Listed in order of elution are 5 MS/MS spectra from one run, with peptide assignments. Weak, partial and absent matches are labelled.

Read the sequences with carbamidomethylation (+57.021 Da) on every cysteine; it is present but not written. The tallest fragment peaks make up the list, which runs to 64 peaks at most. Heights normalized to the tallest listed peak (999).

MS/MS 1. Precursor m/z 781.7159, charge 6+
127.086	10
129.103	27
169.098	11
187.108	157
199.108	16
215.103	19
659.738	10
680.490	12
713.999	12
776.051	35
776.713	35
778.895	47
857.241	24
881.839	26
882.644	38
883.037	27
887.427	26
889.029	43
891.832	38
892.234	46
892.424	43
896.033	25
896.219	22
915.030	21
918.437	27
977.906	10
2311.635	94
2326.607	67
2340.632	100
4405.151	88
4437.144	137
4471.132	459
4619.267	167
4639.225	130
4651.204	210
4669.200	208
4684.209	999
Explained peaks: none made
Suggested sequence: unidentified

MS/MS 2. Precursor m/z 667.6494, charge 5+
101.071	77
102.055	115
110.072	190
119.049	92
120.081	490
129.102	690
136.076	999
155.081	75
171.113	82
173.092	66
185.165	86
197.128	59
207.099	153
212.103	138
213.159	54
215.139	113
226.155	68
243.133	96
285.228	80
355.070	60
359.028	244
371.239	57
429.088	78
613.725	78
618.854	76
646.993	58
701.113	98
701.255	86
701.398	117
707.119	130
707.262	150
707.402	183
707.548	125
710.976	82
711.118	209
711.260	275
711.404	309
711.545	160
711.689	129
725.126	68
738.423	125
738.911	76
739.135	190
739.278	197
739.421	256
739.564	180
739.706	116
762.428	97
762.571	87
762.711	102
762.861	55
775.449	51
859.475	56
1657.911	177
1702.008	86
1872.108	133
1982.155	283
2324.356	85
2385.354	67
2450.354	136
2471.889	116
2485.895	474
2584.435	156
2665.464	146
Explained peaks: none made
Suggested sequence: no peptide assigned

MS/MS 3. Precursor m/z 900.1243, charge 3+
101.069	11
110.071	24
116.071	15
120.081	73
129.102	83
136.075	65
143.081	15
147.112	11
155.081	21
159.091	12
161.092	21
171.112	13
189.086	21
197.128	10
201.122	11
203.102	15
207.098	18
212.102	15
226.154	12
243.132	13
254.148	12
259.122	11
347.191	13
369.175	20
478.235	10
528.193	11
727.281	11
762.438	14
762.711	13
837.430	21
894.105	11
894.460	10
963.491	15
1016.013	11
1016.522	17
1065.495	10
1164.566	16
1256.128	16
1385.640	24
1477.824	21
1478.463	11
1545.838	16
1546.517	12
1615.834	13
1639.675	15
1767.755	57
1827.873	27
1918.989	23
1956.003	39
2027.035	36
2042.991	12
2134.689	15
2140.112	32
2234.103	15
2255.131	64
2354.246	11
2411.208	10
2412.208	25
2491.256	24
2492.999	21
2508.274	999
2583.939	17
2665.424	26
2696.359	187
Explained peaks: none made
Suggested sequence: none found

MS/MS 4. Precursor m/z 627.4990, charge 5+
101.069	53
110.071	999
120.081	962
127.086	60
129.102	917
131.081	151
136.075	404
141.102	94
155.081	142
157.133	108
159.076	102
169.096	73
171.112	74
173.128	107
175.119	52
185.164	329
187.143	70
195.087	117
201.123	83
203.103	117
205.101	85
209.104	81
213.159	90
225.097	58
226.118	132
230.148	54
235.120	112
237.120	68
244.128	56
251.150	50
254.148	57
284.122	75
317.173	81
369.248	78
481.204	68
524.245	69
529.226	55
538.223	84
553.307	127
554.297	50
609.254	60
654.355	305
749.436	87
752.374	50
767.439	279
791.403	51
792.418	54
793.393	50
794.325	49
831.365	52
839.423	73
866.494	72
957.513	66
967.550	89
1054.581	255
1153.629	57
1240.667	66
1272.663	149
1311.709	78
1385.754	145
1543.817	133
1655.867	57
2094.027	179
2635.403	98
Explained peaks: none made
Suggested sequence: no reliable match

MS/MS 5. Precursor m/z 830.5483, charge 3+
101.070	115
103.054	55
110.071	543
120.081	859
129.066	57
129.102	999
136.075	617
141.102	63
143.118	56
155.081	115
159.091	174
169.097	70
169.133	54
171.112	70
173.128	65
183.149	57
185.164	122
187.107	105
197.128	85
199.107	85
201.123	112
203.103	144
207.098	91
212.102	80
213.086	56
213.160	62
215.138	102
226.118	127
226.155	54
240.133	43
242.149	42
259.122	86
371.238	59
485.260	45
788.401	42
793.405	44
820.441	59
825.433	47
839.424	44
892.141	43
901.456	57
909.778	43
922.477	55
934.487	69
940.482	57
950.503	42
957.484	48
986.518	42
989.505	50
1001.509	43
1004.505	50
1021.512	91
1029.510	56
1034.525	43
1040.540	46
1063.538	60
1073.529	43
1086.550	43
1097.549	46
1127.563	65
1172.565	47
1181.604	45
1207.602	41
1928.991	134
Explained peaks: none made
Suggested sequence: no confident match

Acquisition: organism=Mus musculus. Peptidomics of mouse enteroendocrine cells (FACS-purified NeuroD1/YFP-positive cells), gastrointestinal tissue and primary intestinal culture supernatants to identify novel gut-derived peptides. Designs include regional comparison along the gut, basal versus forskolin/IBMX/glucose-stimulated secretion, and lean versus high fat diet-fed mice. Selected candidate peptides were then tested in vivo for effects on glucose tolerance. Keep in mind that nobody digested this sample with a protease before measuring it. The instrument in this experiment was Q Exactive.